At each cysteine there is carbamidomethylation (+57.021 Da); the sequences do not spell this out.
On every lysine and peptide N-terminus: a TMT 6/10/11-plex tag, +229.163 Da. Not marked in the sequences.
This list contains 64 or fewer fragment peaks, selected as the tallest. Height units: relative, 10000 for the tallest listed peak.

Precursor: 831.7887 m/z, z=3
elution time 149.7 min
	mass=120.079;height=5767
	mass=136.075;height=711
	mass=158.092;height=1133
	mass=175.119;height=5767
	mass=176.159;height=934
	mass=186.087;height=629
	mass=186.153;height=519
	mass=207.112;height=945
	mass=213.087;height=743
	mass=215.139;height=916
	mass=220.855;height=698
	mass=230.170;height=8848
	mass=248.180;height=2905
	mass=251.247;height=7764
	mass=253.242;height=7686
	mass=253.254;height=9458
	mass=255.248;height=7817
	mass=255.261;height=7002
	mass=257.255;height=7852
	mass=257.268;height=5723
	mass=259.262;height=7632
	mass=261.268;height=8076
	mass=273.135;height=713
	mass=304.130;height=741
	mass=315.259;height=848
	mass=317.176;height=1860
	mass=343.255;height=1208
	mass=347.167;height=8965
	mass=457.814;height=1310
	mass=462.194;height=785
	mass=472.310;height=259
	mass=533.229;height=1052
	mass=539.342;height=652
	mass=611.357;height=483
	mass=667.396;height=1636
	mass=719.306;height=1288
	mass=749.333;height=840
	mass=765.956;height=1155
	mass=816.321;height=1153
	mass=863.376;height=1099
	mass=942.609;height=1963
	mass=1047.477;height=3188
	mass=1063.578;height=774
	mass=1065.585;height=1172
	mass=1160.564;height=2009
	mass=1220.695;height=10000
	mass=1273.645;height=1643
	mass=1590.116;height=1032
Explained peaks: 175.119: y_1 | 347.167: y_3 | 462.194: y_4 | 533.229: y_5 | 719.306: y_6 | 1047.477: y_9 | 1160.564: y_10 | 1273.645: y_11 | 343.255: b_1 | 942.609: b_4 | 1220.695: b_6 | 667.396: b_7(2+) | 158.092: y_1-17 | 816.321: y_7-17 | 765.956: b_9-17(2+) | 1065.585: b_14-17(2+) | 315.259: a_1 | 136.075: imm Y | 230.170: tag ion
Plausible peptides:
1. LKNQYDILTLNWADGDR - 0.99
Modified residues: only the fixed ones | Molecular formula: C106[13C]8H179N27[15N]2O33 | Calculated mass: 2492.3429 Da | Error: +0.5 ppm | Cleavages seen: 10 of 16 | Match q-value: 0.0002 | From protein: Fibronectin type-III domain-containing protein (MGAL_10B086649, A0A8B6EYU0) | Position in protein: 597-613 | Organism: Mytilus galloprovincialis | Residues the ladder does not order: K2-Q4, Y5-D6, T9-N11, G15-D16

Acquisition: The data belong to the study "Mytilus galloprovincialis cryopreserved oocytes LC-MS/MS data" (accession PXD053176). The sample was prepared from Mytilus galloprovincialis. Experimental condition: material: oocytes; multiplexed conditions: seawater control, DMSO 1.5 M, ethylene glycol 1.5 M, each cryoprotectant with flash freezing or monitored slow freezing; fraction: 6. Protease: trypsin. Recorded on LTQ Orbitrap Elite.